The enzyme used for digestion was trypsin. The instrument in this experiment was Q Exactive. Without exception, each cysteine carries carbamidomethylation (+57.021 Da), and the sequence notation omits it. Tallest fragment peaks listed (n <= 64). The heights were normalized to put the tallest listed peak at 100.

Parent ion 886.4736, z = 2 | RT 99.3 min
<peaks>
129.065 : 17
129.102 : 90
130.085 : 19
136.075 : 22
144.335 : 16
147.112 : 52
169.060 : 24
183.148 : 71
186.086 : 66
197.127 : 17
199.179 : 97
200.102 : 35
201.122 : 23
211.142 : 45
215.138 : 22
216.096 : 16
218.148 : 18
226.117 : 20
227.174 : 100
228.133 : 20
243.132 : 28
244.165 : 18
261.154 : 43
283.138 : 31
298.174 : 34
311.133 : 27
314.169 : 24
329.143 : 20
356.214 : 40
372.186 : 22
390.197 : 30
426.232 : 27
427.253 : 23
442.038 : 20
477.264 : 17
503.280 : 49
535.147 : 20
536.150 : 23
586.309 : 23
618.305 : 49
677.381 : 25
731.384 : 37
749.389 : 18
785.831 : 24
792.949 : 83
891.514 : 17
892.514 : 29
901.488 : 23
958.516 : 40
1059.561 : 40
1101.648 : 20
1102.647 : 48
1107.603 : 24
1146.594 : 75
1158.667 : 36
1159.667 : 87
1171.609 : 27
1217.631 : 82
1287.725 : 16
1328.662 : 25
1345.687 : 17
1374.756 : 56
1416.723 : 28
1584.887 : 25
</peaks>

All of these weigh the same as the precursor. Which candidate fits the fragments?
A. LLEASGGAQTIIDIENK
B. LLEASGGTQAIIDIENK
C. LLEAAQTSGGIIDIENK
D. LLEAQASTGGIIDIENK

It is D, LLEAQASTGGIIDIENK. Count of matched b and y ions: 11 for A, 11 for B, 14 for C and 16 for D.

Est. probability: 99%
Matched peaks:
* 129.102 = y1-H2O
* 130.085 = y1-NH3
* 147.112 = y1
* 199.179 = a2
* 216.096 = int. TGG
* 227.174 = b2
* 228.133 = int. GGI
* 261.154 = y2
* 311.133 = int. EAQ-H2O
* 314.169 = int. LEA
* 329.143 = int. EAQ
* 356.214 = b3
* 372.186 = y3-H2O
* 390.197 = y3
* 427.253 = b4
* 503.280 = y4
* 618.305 = y5
* 731.384 = y6
* 901.488 = y8
* 958.516 = y9
* 1059.561 = y10
* 1146.594 = y11
* 1217.631 = y12
* 1328.662 = y13-NH3
* 1345.687 = y13
* 1416.723 = y14
Likely interfering peptide: GQPLSQGPITLSLTTQK [z=2] - b2 186.086, b3 283.138, y4 477.264, y6 677.381, y8 891.514, y10 1101.648, y11 1158.667